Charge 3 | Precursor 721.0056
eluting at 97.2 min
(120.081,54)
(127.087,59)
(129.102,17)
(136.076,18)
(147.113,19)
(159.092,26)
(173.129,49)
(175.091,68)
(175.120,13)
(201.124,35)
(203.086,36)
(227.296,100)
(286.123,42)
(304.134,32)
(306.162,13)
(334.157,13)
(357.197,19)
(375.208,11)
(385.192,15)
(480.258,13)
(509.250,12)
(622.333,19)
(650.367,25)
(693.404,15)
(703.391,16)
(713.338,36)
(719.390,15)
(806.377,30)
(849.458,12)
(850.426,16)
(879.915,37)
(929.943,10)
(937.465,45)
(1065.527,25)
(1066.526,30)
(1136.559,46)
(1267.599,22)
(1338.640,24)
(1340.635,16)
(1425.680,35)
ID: AMTVFWSAMAQSMTSRPMK
P(correct): 99%
Other contenders: none in contention
Mods: none | Elemental formula: C93H149N25O26S4 | Theoretical neutral mass: 2159.9988 Da | Precursor error: -1.8 ppm | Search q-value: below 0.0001 | Precursor neutral mass: 2159.995 Da | Order not fixed by the main ion series: A1-M2, T14-R16, P17-M18
Peak labels:
120.081 Imm-F
129.102 y1-H2O
147.113 y1
159.092 Imm-W
173.129 internal-TV-CO
175.091 a2
201.124 internal-TV
203.086 b2
286.123 b3-H2O
304.134 b3
306.162 internal-FW-CO
334.157 internal-FW
357.197 y3-H2O
375.208 y3
385.192 b4-H2O
713.338 y13²⁺
719.390 y6
806.377 y14²⁺
850.426 y7
879.915 y15²⁺
937.465 y8
1065.527 y9
1066.526 y9 13C
1136.559 y10
1267.599 y11
1338.640 y12
1425.680 y13

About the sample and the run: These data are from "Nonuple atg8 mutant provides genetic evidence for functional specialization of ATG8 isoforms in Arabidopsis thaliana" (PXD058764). Species: Arabidopsis thaliana. Recorded for this sample: strain: Col-0; material: seedlings, 7-day-old; extract: streptavidin pull-down of biotinylated proteins, on-bead trypsin digest. The peptides result from digestion with trypsin. The instrument was Orbitrap Exploris 480, and the fragmentation method was HCD.